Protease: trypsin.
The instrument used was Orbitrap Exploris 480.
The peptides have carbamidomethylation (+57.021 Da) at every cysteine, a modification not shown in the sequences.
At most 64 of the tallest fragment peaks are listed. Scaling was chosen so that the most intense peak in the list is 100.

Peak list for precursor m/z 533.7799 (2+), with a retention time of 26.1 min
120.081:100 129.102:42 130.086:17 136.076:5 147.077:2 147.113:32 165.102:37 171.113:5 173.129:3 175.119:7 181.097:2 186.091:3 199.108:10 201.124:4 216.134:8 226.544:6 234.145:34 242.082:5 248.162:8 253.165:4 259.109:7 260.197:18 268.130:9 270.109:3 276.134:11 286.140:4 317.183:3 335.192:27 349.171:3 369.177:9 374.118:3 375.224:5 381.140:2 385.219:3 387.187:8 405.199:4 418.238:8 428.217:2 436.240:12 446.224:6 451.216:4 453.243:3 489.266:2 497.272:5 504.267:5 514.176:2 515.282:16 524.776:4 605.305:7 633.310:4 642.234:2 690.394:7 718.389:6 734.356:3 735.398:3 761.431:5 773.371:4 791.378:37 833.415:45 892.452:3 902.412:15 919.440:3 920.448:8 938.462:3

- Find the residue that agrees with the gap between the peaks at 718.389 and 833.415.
  A difference of 115.026 is observed; it matches aspartate (D), residue mass 115.027.

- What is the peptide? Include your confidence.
  IRDYGLDSK
Match probability: 0.99

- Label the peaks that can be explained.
  129.10 (y1-H2O); 130.09 (y1-NH3); 136.08 (imm. Y); 147.11 (y1); 216.13 (y2-H2O); 234.15 (y2); 253.17 (b2-NH3); 286.14 (internal GLD); 349.17 (y3); 385.22 (b3); 524.78 (parent-H2O^2); 605.31 (b5); 690.39 (a6); 718.39 (b6); 833.42 (b7); 892.45 (a8); 920.45 (b8)

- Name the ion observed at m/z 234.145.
  The m/z 234.145 peak is y2, meaning the last 2 residues (SK), charge 1+.

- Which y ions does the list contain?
  y1, y2 and y3.

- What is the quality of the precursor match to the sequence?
  The theoretical m/z is 533.7800, which gives an error of -0.2 ppm.